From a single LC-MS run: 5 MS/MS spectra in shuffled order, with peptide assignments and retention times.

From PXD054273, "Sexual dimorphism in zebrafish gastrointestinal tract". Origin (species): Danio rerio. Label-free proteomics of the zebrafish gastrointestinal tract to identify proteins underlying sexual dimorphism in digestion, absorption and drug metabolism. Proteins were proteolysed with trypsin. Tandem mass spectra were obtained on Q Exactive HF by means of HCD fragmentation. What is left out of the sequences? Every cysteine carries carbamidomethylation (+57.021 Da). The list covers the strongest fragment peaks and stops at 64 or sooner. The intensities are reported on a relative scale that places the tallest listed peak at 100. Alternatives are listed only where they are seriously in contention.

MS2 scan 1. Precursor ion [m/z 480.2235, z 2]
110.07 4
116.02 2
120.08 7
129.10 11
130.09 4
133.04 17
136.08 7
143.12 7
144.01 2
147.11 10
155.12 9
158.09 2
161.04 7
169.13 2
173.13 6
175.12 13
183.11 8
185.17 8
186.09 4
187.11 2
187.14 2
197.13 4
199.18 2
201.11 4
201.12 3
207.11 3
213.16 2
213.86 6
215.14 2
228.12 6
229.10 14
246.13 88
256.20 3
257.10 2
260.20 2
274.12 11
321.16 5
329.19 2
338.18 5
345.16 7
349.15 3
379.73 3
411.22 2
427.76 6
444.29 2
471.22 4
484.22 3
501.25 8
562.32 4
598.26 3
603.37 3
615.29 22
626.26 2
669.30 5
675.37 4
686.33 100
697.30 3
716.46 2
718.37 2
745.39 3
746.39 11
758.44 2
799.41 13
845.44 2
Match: CLANYYR (prob. 99%)
Matched peaks:
110.07 4 ?
116.02 2 ?
120.08 7 ?
129.10 11 ?
130.09 4 ?
133.04 17 a(1)
136.08 7 immonium Y
143.12 7 ?
144.01 2 ?
147.11 10 ?
155.12 9 ?
158.09 2 y(1)-NH3
161.04 7 ?
169.13 2 ?
173.13 6 ?
175.12 13 y(1)
183.11 8 ?
185.17 8 ?
186.09 4 AN internal
187.11 2 ?
187.14 2 ?
197.13 4 ?
199.18 2 ?
201.11 4 ?
201.12 3 ?
207.11 3 ?
213.16 2 ?
213.86 6 ?
215.14 2 ?
228.12 6 ?
229.10 14 ?
246.13 88 a(2)
256.20 3 ?
257.10 2 ?
260.20 2 ?
274.12 11 b(2)
321.16 5 y(2)-NH3
329.19 2 ?
338.18 5 y(2)
345.16 7 b(3)
349.15 3 ANY internal
379.73 3 ?
411.22 2 ?
427.76 6 ?
444.29 2 ?
471.22 4 prec-H2O^2
484.22 3 y(3)-NH3
501.25 8 y(3)
562.32 4 ?
598.26 3 y(4)-NH3
603.37 3 ?
615.29 22 y(4)
626.26 2 ?
669.30 5 y(5)-NH3
675.37 4 ?
686.33 100 y(5)
697.30 3 ?
716.46 2 ?
718.37 2 ?
745.39 3 ?
746.39 11 ?
758.44 2 ?
799.41 13 y(6)
845.44 2 ?
RT (min): 22.0

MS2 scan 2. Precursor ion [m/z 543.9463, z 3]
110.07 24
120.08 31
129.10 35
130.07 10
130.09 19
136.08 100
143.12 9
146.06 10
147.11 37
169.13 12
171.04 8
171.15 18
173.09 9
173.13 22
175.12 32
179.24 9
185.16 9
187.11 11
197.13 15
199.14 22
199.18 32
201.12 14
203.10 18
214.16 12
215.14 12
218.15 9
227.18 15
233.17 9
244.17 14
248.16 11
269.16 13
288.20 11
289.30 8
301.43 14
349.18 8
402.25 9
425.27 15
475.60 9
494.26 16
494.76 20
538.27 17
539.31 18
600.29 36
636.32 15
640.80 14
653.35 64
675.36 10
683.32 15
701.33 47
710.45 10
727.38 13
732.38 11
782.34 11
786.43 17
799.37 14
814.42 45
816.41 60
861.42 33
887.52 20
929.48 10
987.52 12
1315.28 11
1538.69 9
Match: RQWETLYNNHIR (prob. 99%)
Matched peaks:
110.07 24 immonium H
120.08 31 ?
129.10 35 ?
130.07 10 ?
130.09 19 ?
136.08 100 immonium Y
143.12 9 ?
146.06 10 ?
147.11 37 ?
169.13 12 ?
171.04 8 ?
171.15 18 ?
173.09 9 ?
173.13 22 ?
175.12 32 y(1)
179.24 9 ?
185.16 9 ?
187.11 11 ?
197.13 15 TL-H2O internal
199.14 22 ?
199.18 32 ?
201.12 14 ?
203.10 18 ?
214.16 12 ?
215.14 12 TL internal
218.15 9 ?
227.18 15 ?
233.17 9 ?
244.17 14 ?
248.16 11 ?
269.16 13 ?
288.20 11 y(2)
289.30 8 ?
301.43 14 ?
349.18 8 ?
402.25 9 ?
425.27 15 y(3)
475.60 9 ?
494.26 16 ?
494.76 20 ?
538.27 17 prec-NH3^3
539.31 18 y(4)
600.29 36 b(4)
636.32 15 y(5)-NH3
640.80 14 ?
653.35 64 y(5)
675.36 10 ?
683.32 15 b(5)-H2O
701.33 47 b(5)
710.45 10 ?
727.38 13 ?
732.38 11 ?
782.34 11 ?
786.43 17 a(6)
799.37 14 ?
814.42 45 b(6)
816.41 60 y(6)
861.42 33 ?
887.52 20 ?
929.48 10 ?
987.52 12 ?
1315.28 11 ?
1538.69 9 ?
RT (min): 33.7

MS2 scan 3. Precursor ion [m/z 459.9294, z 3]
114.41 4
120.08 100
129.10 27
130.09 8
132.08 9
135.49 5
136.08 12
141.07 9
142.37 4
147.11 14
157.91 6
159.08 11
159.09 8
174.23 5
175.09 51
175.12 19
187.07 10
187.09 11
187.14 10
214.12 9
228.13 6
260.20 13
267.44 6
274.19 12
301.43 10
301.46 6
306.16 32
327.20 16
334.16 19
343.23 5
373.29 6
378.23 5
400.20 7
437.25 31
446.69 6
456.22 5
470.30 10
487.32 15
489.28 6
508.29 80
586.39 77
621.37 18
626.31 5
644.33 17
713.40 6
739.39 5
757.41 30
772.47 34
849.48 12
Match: GETLKDIIAYVR (prob. 99%)
Matched peaks:
114.41 4 ?
120.08 100 ?
129.10 27 ?
130.09 8 ?
132.08 9 ?
135.49 5 ?
136.08 12 immonium Y
141.07 9 ?
142.37 4 ?
147.11 14 ?
157.91 6 ?
159.08 11 a(2)
159.09 8 ?
174.23 5 ?
175.09 51 ?
175.12 19 y(1)
187.07 10 b(2)
187.09 11 ?
187.14 10 ?
214.12 9 ?
228.13 6 ?
260.20 13 ?
267.44 6 ?
274.19 12 y(2)
301.43 10 ?
301.46 6 ?
306.16 32 ?
327.20 16 ?
334.16 19 ?
343.23 5 ?
373.29 6 ?
378.23 5 ?
400.20 7 ?
437.25 31 y(3)
446.69 6 ?
456.22 5 ?
470.30 10 LKDI internal
487.32 15 ?
489.28 6 ?
508.29 80 y(4)
586.39 77 ?
621.37 18 y(5)
626.31 5 b(6)-H2O
644.33 17 b(6)
713.40 6 ?
739.39 5 ?
757.41 30 b(7)
772.47 34 ?
849.48 12 y(7)
RT (min): 70.9

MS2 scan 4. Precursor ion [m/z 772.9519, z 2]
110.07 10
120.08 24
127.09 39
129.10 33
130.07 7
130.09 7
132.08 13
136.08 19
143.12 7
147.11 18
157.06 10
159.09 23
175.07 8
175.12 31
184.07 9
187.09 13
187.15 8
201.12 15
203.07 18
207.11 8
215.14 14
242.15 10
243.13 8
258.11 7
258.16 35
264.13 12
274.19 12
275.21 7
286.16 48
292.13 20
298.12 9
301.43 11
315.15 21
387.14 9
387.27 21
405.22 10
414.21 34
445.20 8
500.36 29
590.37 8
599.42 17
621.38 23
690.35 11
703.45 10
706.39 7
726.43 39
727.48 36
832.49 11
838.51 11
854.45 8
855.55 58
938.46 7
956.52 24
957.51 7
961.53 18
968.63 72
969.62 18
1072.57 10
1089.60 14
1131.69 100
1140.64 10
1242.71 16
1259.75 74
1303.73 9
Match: VWQYLQQVLLVR (prob. 99%)
Matched peaks:
110.07 10 ?
120.08 24 ?
127.09 39 ?
129.10 33 ?
130.07 7 ?
130.09 7 ?
132.08 13 ?
136.08 19 immonium Y
143.12 7 ?
147.11 18 ?
157.06 10 ?
159.09 23 immonium W
175.07 8 ?
175.12 31 y(1)
184.07 9 ?
187.09 13 ?
187.15 8 ?
201.12 15 ?
203.07 18 ?
207.11 8 ?
215.14 14 ?
242.15 10 LQ internal
243.13 8 ?
258.11 7 ?
258.16 35 a(2)
264.13 12 QY-CO internal
274.19 12 y(2)
275.21 7 ?
286.16 48 b(2)
292.13 20 QY internal
298.12 9 ?
301.43 11 ?
315.15 21 WQ internal
387.14 9 ?
387.27 21 y(3)
405.22 10 QYL internal
414.21 34 b(3)
445.20 8 ?
500.36 29 y(4)
590.37 8 ?
599.42 17 y(5)
621.38 23 ?
690.35 11 b(5)
703.45 10 ?
706.39 7 ?
726.43 39 ?
727.48 36 y(6)
832.49 11 ?
838.51 11 y(7)-NH3
854.45 8 ?
855.55 58 y(7)
938.46 7 ?
956.52 24 ?
957.51 7 ?
961.53 18 ?
968.63 72 y(8)
969.62 18 ?
1072.57 10 ?
1089.60 14 ?
1131.69 100 y(9)
1140.64 10 ?
1242.71 16 y(10)-NH3
1259.75 74 y(10)
1303.73 9 ?
Probably co-isolated: SDLEM[Oxidation]QYETLQEELMALKK, charge 3, m/z 772.38; its peaks: y(1) 147.11, b(2) 203.07, y(2) 275.21, y(5) 590.37, y(6) 703.45, y(9) 1089.60, y(11) 1303.73
RT (min): 74.5

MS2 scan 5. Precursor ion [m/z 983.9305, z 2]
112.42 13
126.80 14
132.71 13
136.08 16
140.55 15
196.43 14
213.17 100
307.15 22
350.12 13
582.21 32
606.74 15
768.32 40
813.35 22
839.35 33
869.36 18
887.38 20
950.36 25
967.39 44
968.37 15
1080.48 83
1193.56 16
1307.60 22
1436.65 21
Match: EGESQENIIQASVCDCK (prob. 99%)
Matched peaks:
112.42 13 ?
126.80 14 ?
132.71 13 ?
136.08 16 ?
140.55 15 ?
196.43 14 ?
213.17 100 ?
307.15 22 y(2)
350.12 13 ?
582.21 32 y(4)
606.74 15 ?
768.32 40 y(6)
813.35 22 ?
839.35 33 y(7)
869.36 18 b(8)-H2O
887.38 20 b(8)
950.36 25 y(8)-NH3
967.39 44 y(8)
968.37 15 ?
1080.48 83 y(9)
1193.56 16 y(10)
1307.60 22 y(11)
1436.65 21 y(12)
RT (min): 45.5